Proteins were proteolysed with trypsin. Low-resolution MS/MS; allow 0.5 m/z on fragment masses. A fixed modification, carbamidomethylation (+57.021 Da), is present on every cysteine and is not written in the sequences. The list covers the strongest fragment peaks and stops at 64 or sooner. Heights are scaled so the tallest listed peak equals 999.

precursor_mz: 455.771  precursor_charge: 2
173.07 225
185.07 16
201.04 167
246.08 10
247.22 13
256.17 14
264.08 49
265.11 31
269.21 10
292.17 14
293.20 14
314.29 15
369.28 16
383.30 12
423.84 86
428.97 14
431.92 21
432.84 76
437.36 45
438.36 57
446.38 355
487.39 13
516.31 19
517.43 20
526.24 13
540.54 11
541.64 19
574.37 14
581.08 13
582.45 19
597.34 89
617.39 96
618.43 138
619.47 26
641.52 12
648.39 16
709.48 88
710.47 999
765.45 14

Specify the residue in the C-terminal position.
The residue is lysine (K).

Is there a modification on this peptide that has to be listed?
Yes (a heavy SILAC label on K8).

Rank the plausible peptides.
TVIDLVDK[Label:13C(6)15N(2)] [0.98]

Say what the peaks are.
597.34 y(5); 710.47 y(6); 201.04 b(2); 173.07 a(2); 446.38 precursor-H2O++

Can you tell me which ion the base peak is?
m/z: 710.47 | Ion: y(6) | Description: the last 6 residues (IDLVDK), charge 1+

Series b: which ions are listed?
b2.

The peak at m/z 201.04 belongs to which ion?
Ion b(2) is the peak at m/z 201.04: the first 2 residues (TV), charge 1+.